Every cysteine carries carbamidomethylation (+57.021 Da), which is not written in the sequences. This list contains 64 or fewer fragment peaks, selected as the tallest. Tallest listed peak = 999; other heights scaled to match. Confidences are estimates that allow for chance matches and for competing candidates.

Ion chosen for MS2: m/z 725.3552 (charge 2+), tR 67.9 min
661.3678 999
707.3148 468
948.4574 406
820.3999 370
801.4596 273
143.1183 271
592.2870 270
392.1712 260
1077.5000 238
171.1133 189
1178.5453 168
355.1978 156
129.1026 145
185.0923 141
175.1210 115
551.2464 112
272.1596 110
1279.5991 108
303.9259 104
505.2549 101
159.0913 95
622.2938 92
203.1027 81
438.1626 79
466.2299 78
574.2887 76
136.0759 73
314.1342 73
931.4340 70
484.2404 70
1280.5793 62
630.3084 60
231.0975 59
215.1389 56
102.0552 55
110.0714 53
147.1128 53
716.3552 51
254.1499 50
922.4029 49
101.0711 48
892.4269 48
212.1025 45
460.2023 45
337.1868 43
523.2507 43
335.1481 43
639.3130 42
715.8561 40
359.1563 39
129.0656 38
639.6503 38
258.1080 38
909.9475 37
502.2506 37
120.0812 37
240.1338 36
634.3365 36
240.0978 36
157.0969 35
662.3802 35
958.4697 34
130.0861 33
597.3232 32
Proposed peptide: GITTEQLDSLGCR (0.99)
Molecular formula: C58H100N18O23S | Mass error: +2.0 ppm | Cleavages seen: 11 of 12 | From protein: Queuine tRNA-ribosyltransferase catalytic subunit 1 (Qtrt1, Q9JMA2) | Order not fixed by the main ion series: G1-I2
Explained peaks: 101.0711 [immonium Q], 102.0552 [immonium E], 143.1183 [a2], 171.1133 [b2], 175.1210 [y1], 185.0923 [internal TT-H2O], 203.1027 [internal TT], 215.1389 [internal IT], 231.0975 [internal TE], 240.0978 [internal EQ-H2O], 254.1499 [b3-H2O], 258.1080 [internal EQ], 272.1596 [b3], 335.1481 [y2], 355.1978 [b4-H2O], 359.1563 [internal TEQ], 392.1712 [y3], 460.2023 [internal TTEQ], 484.2404 [b5-H2O], 502.2506 [b5], 505.2549 [y4], 592.2870 [y5], 630.3084 [b6], 707.3148 [y6], 716.3552 [prec-H2O 2+], 820.3999 [y7], 931.4340 [y8-NH3], 948.4574 [y8], 1077.5000 [y9], 1178.5453 [y10], 1279.5991 [y11]

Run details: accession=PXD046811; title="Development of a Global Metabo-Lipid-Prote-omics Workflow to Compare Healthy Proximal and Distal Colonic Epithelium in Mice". The biological source of the sample is Mus musculus. Sample details: genotype: wild type; health: healthy. Protease for the digest: trypsin. These are HCD spectra acquired on Q Exactive HF-X.